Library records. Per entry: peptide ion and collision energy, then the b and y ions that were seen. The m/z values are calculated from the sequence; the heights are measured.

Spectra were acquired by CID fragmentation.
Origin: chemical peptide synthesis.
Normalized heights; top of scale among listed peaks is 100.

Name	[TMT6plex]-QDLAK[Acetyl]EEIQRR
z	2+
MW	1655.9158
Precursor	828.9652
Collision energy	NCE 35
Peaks
(331.22;2) = y2
(351.21;1) = y5^2
(358.23;13) = b1
(414.24;3) = b5^2
(415.73;2) = y6^2
(459.28;2) = y3
(473.26;100) = b2
(478.77;1) = b6^2
(500.78;1) = y7^2
(536.30;2) = y8^2
(572.36;15) = y4
(586.34;16) = b3
(592.84;86) = y9^2
(599.83;2) = b8^2
(650.35;17) = y10^2
(657.38;19) = b4
(663.86;2) = b9^2
(701.41;16) = y5
(741.91;55) = b10^2
(956.53;34) = b6
(1000.55;4) = y7
(1071.59;5) = y8
(1085.57;27) = b7
(1184.67;45) = y9
(1198.65;11) = b8
(1299.70;4) = y10
(1326.71;10) = b9
(1482.81;51) = b10
END

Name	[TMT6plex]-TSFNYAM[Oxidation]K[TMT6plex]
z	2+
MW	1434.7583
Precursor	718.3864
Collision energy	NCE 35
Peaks
(331.22;66) = b1
(376.28;89) = y1
(418.25;38) = b2
(436.23;6) = y5^2
(523.31;48) = y2
(553.28;3) = y7^2
(565.32;80) = b3
(594.35;65) = y3
(679.36;95) = b4
(757.41;47) = y4
(842.42;100) = b5
(871.45;67) = y5
(913.46;100) = b6
(1018.52;48) = y6
(1060.50;69) = b7
(1105.55;90) = y7
END

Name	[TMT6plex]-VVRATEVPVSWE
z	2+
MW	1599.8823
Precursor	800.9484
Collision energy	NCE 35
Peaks
(329.24;4) = b1
(334.14;4) = y2
(421.17;8) = y3
(428.31;2) = b2
(443.27;17) = b6^2
(492.81;19) = b7^2
(541.33;17) = b8^2
(584.41;4) = b3
(587.30;2) = y10^2
(590.87;42) = b9^2
(617.29;52) = y5
(634.38;71) = b10^2
(655.45;4) = b4
(716.36;8) = y6
(727.42;48) = b11^2
(756.49;6) = b5
(885.54;46) = b6
(984.60;100) = b7
(1173.59;4) = y10
(1180.73;27) = b9
(1267.76;23) = b10
(1272.66;4) = y11
END

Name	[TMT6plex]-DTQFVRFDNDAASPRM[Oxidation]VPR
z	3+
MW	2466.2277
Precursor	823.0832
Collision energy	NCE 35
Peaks
(272.17;21) = y2
(345.20;14) = b1
(500.77;71) = y9^2
(574.30;14) = b3
(615.31;43) = y11^2
(619.82;36) = b8^2
(672.82;7) = y12^2
(676.84;7) = b9^2
(734.36;50) = b10^2
(771.43;100) = y6
(805.39;21) = b12^2
(1000.54;14) = y9
(1062.03;7) = y18^2
(1098.54;93) = b17^2
(1115.56;14) = y10
(1123.61;14) = b7
(1147.07;14) = b18^2
(1238.64;29) = b8
(1467.71;43) = b10
END

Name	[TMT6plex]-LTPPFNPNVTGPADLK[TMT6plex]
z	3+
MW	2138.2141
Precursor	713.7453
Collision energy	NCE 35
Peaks
(343.25;12) = b1
(376.28;70) = y1
(386.74;37) = y5^2
(415.25;28) = y6^2
(444.30;15) = b2
(465.78;48) = y7^2
(489.36;43) = y2
(515.31;12) = y8^2
(541.35;2) = b3
(572.33;2) = y9^2
(604.39;47) = y3
(620.86;83) = y10^2
(638.41;5) = b4
(675.42;98) = y4
(677.88;22) = y11^2
(751.41;5) = y12^2
(772.48;100) = y5
(785.48;18) = b5
(829.50;77) = y6
(848.47;10) = y14^2
(898.99;10) = y15^2
(899.52;90) = b6
(930.55;93) = y7
(1029.61;12) = y8
(1110.61;5) = b8
(1209.68;28) = b9
(1310.73;10) = b10
(1367.75;10) = b11
END

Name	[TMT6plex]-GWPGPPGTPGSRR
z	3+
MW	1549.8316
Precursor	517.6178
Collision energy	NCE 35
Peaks
(175.12;9) = y1
(238.14;1) = y4^2
(287.19;29) = b1
(337.19;2) = y6^2
(365.70;3) = y7^2
(414.23;6) = y8^2
(418.25;1) = y3
(462.75;21) = y9^2
(473.27;33) = b2
(475.27;5) = y4
(491.26;5) = y10^2
(539.79;22) = y11^2
(570.32;3) = b3
(572.33;31) = y5
(627.35;100) = b4
(632.83;4) = y12^2
(673.37;3) = y6
(688.87;29) = b12^2
(724.40;2) = b5
(730.40;4) = y7
(827.45;14) = y8
(878.47;3) = b7
(979.52;7) = b8
(981.52;2) = y10
END

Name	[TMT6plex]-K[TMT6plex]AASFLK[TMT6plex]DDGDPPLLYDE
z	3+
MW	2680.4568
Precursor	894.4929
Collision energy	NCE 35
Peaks
(539.23;1) = y4
(717.48;1) = b7^2
(749.37;1) = y6
(846.42;34) = y7
(859.94;1) = y13^2
(918.53;100) = b11^2
(967.05;1) = b12^2
(1018.47;4) = y9
(1072.12;4) = b14^2
(1128.66;7) = b15^2
(1133.50;2) = y10
(1210.20;1) = b16^2
END

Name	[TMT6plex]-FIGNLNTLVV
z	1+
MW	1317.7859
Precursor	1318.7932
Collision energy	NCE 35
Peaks
(377.24;1) = b1
(490.32;4) = b2
(547.34;1) = b3
(661.39;7) = b4
(774.47;10) = b5
(888.51;14) = b6
(989.56;22) = b7
(1102.65;50) = b8
(1201.71;100) = b9
END